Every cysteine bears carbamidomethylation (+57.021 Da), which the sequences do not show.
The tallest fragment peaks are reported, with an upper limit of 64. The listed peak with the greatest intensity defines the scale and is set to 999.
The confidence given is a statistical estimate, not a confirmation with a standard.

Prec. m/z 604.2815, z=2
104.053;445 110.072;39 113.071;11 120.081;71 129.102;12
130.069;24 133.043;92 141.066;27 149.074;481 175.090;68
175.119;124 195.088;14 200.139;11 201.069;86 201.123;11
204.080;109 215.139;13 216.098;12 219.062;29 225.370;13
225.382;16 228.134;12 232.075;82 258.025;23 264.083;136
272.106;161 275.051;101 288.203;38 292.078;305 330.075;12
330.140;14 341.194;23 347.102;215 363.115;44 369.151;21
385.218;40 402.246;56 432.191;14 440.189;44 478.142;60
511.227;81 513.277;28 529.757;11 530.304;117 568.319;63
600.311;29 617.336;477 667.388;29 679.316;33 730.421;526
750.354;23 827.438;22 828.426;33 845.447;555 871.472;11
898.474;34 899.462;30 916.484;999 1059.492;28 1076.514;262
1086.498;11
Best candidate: MCADLSQNLR
Probability correct: 99%
Modifications: only the fixed ones
Chemical formula: C47H82N16O17S2
Theoretical neutral mass: 1206.5485 Da
Precursor error: -0.1 ppm
Bonds covered: 9 of 9
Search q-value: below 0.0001
From protein: Histocompatibility antigen 60a (H60a, Q3TDZ7)
Residues: 72-81
Taxon: Mus musculus
Observed mass: 1206.548 Da
Residues the ladder does not order: none
Interpreted peaks: 104.053 is Imm-M | 133.043 is Imm-C(cam) | 175.119 is y1 | 200.139 is int NL-CO | 201.123 is int LS | 204.080 is int CA-CO | 216.098 is int SQ | 228.134 is int NL | 232.075 is int CA | 264.083 is a2 | 288.203 is y2 | 292.078 is b2 | 330.140 is int SQN | 347.102 is int CAD | 363.115 is b3 | 385.218 is y3-NH3 | 402.246 is y3 | 478.142 is b4 | 513.277 is y4-NH3 | 529.757 is y9-H2O^2 | 530.304 is y4 | 600.311 is y5-NH3 | 617.336 is y5 | 730.421 is y6 | 827.438 is y7-H2O | 828.426 is y7-NH3 | 845.447 is y7 | 898.474 is y8-H2O | 899.462 is y8-NH3 | 916.484 is y8 | 1059.492 is y9-NH3 | 1076.514 is y9

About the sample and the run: The sample under study is from Mus musculus. Experimental condition: strain: NIH3T3; material: cell lysate; extract: biotinylated 20(S)-hydroxycholesterol probe pulldown. Digestion: trypsin. MS/MS fragmentation: HCD.